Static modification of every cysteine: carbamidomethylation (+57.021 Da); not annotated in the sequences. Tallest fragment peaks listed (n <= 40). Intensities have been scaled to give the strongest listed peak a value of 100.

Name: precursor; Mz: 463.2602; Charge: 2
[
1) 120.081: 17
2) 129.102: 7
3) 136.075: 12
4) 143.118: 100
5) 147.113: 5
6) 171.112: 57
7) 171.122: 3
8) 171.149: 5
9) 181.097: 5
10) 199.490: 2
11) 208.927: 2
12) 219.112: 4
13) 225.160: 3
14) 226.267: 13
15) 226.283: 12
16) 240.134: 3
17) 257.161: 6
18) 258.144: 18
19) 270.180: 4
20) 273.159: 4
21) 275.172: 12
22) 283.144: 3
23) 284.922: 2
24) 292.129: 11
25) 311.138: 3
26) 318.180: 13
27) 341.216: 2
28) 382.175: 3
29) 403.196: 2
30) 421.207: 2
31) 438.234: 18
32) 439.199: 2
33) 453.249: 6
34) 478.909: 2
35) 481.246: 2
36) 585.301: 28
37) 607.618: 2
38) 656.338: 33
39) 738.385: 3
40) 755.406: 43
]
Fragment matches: {"120.081": "F immonium", "129.102": "y1-H2O", "136.075": "Y immonium", "143.118": "a2", "147.113": "y1", "171.112": "b2", "219.112": "int AF", "257.161": "y2-H2O", "258.144": "y2-NH3", "270.180": "b3", "275.172": "y2", "283.144": "int FY-CO", "292.129": "int YQ", "311.138": "int FY", "318.180": "int VAF", "341.216": "b4", "382.175": "int AFY", "421.207": "y3-NH3", "438.234": "y3", "439.199": "int FYQ", "481.246": "int VAFY", "585.301": "y4", "656.338": "y5", "738.385": "y6-NH3", "755.406": "y6"}
Plausible peptides: {"AVVAFYQK": "99%"}
PTMs: none; Error: -1.1 ppm; Share of listed intensity explained: 86%; Cleavages seen: 6 of 7; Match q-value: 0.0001; Taxon: Chlamydomonas reinhardtii; Measured neutral mass: 924.506 Da

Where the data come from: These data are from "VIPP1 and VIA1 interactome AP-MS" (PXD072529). The study covers Synechocystis sp. PCC 6803 and Chlamydomonas reinhardtii. Sample details: extract: co-immunoprecipitation eluate, in-gel trypsin digest. Cleavage enzyme: trypsin. Fragmentation type: HCD.